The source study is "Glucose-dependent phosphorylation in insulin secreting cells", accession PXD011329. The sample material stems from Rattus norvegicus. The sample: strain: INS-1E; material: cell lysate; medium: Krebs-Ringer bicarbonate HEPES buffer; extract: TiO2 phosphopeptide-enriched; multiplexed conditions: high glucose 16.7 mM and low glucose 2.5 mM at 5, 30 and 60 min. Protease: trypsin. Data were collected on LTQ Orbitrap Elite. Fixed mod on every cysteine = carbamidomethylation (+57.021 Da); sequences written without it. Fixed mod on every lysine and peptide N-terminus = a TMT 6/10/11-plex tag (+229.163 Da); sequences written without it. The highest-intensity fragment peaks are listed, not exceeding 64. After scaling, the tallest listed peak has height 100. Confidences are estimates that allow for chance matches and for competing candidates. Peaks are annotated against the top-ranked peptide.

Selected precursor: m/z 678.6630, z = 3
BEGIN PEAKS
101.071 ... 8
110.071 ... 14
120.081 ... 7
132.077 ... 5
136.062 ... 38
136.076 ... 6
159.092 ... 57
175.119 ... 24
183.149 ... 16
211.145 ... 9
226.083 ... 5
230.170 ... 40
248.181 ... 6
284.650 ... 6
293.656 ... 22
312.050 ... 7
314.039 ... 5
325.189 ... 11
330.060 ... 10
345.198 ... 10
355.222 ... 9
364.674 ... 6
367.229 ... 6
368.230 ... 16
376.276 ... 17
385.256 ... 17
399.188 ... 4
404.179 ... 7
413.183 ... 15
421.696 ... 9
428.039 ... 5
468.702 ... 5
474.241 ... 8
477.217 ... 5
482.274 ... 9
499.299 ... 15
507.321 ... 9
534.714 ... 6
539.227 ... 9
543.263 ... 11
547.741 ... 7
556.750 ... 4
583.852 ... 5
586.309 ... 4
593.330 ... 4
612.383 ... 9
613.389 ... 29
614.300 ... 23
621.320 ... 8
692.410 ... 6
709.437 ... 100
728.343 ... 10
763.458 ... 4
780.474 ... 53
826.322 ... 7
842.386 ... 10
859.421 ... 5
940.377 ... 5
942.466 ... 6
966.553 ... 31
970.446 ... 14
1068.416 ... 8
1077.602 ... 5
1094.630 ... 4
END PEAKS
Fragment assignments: 175.12 y1, 385.26 y3, 499.30 y4, 612.38 y5, 709.44 y6, 355.22 y6^2, 780.47 y7, 966.55 y8, 345.20 b1, 474.24 b2, 826.32 b5, 1068.42 b7, 368.23 y3-17, 482.27 y4-17, 692.41 y6-17, 543.26 b3-98, 614.30 b4-98, 728.34 b5-98, 842.39 b6-98, 970.45 b7-98, 183.15 internal PL-28, 211.15 internal PL, 325.19 internal PLN, 101.07 immonium Q, 159.09 immonium W, 230.17 intact tag
Leading candidate: DES(+79.97)ANNQWAPLNPIR
Probability correct: 99%
Monoisotopic mass: 2032.9571 Da
Precursor error: +5.0 ppm
Share of listed intensity explained: 62%
Cleavages seen: 10 of 14
Protein match: Protein jagged-2 (Jag2, P97607)
Neutral mass: 2032.967 Da
Order taken from the database: S3-N5, N6-Q7, P13-I14